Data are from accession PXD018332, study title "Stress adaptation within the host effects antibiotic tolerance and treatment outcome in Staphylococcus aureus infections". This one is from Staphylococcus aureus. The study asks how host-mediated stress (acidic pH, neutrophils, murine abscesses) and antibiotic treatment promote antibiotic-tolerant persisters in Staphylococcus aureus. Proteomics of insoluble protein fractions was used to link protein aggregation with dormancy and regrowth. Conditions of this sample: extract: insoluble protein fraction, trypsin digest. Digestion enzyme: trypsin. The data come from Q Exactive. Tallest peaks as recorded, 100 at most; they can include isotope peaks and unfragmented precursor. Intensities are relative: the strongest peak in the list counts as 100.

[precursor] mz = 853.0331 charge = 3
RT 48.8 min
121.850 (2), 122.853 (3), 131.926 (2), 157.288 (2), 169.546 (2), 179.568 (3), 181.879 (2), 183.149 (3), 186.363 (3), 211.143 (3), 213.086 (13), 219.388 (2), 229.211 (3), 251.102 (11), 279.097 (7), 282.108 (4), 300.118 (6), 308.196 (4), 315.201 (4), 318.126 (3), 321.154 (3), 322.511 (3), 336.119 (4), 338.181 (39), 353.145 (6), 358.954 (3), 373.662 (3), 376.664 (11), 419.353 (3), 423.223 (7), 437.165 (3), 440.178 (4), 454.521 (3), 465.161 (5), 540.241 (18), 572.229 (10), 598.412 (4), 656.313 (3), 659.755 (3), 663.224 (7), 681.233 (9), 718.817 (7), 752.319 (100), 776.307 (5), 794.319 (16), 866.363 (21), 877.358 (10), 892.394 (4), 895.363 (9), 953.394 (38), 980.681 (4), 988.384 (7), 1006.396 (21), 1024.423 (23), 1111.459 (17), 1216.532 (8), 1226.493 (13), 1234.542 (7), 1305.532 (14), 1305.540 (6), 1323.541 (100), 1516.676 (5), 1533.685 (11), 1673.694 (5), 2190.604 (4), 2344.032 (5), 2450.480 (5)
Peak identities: 338.181 (y2), 540.241 (y4), 752.319 (y6), 376.664 (y6++), 866.363 (y7), 953.394 (y8), 1111.459 (y10), 1226.493 (y11), 1323.541 (y12), 718.817 (y13++), 279.097 (b2), 336.119 (b3), 465.161 (b4), 681.233 (b6), 794.319 (b7), 895.363 (b8), 1234.542 (b11), 321.154 (y2-NH3), 1305.532 (y12-H2O), 663.224 (b6-H2O), 776.307 (b7-H2O), 877.358 (b8-H2O), 1006.396 (b9-H2O), 1216.532 (b11-H2O), 251.102 (a2), 437.165 (a4), 183.149 (int PL-CO), 211.143 (int PL), 213.086 (int PD), 282.108 (int PDS-H2O), 300.118 (int PDS), 308.196 (int PLP), 423.223 (int PLPD), 572.229 (int PDSASN)
Likeliest peptide: DYGESELTEPLPDSASNPDSDYR
Match confidence: 0.99
Monoisotopic mass: 2556.0776 Da | Precursor mass error: -0.1 ppm | Intensity explained: 79% | Bond coverage: 15 of 22 | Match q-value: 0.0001 | Protein: Uncharacterized hydrolase SAV2581 (SAV2581, Q99R57) | Location: 55-77 | Measured neutral mass: 2556.077 Da | Order taken from the database: D1-Y2, S5-E6, E9-P10, S14-A15, P18-D19, S20-D21, Y22-R23